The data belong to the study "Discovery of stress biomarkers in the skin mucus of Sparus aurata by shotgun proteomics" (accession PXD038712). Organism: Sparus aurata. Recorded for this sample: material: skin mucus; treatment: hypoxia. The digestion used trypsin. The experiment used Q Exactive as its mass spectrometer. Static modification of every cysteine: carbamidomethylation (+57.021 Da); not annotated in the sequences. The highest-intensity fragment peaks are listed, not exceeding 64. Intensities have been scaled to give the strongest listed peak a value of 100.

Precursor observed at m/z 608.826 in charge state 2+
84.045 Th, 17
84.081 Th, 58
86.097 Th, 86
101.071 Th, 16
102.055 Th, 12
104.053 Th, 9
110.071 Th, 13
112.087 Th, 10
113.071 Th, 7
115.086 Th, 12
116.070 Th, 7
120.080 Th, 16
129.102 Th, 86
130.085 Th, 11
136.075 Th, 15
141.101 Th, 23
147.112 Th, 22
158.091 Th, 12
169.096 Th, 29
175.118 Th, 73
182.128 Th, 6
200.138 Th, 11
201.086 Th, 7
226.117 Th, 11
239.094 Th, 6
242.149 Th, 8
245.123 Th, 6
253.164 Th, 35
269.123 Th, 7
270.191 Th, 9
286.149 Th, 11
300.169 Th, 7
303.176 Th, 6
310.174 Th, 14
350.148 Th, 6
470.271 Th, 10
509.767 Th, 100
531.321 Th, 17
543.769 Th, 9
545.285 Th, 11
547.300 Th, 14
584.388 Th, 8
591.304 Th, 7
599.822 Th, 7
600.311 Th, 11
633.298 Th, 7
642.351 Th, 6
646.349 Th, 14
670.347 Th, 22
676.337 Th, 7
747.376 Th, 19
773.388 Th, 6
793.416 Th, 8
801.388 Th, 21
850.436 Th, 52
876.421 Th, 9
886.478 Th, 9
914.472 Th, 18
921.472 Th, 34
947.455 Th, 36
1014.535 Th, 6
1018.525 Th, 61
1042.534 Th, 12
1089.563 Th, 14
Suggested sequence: LRAEAEMLQR
Confidence in the match: 99%
Modified residues: none; Chemical formula: C50H89N17O16S; Bond coverage: 8 of 9; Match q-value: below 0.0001; Protein: Plectin b (LOC115567390, A0A671WSJ2); Location: 2370-2379; Neutral mass: 1215.637 Da; Order taken from the database: L1-R2
Marked peaks: 84.045 = imm E-H2O, 86.097 = imm L/I, 101.071 = imm Q, 102.055 = imm E, 104.053 = imm M, 112.087 = imm R-NH3, 158.091 = y1-NH3, 175.118 = y1, 253.164 = b2-NH3, 270.191 = b2, 286.149 = y2-NH3, 303.176 = y2, 470.271 = b4, 543.769 = y9-NH3++, 547.300 = y4, 599.822 = prec-H2O++, 600.311 = prec-NH3++, 642.351 = a6, 670.347 = b6, 676.337 = y5, 747.376 = y6, 773.388 = a7, 801.388 = b7, 876.421 = y7, 886.478 = a8, 914.472 = b8, 947.455 = y8, 1014.535 = a9, 1042.534 = b9